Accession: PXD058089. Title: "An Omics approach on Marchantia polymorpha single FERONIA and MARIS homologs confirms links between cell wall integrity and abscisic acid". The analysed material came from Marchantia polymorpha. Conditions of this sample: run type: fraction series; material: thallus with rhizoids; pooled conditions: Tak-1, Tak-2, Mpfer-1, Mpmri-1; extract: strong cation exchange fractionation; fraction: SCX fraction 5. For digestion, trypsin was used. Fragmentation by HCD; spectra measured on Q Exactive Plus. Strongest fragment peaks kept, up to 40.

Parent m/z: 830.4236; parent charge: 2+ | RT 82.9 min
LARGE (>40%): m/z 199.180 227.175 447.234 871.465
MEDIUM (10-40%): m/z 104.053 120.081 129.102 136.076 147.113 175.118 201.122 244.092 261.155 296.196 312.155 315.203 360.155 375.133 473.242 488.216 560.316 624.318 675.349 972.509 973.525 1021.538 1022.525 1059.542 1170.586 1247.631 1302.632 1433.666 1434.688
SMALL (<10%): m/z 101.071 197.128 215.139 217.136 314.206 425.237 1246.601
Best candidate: ILMDQSTPVDIWNK
Confidence: 99%
Competing matches: -
Mods: none
Calculated monoisotopic mass: 1658.8338 Da
Bond coverage: 11 of 13
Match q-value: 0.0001
From protein: Peroxidase (AXG93_3884s1170, A0A176WAT5)
Residues: 238-251
Measured neutral mass: 1658.833 Da
Order not fixed by the main ion series: P8-V9
Ions assigned: 101.071 = imm Q | 104.053 = imm M | 129.102 = y1-H2O | 147.113 = y1 | 197.128 = internal PV | 199.180 = a2 | 227.175 = b2 | 244.092 = internal DQ | 261.155 = y2 | 312.155 = internal PVD | 360.155 = internal LMD | 375.133 = internal MDQ | 425.237 = internal PVDI | 447.234 = y3 | 473.242 = b4 | 488.216 = internal LMDQ | 560.316 = y4 | 675.349 = y5 | 871.465 = y7 | 972.509 = y8 | 1059.542 = y9 | 1170.586 = y10-NH3 | 1302.632 = y11 | 1433.666 = y12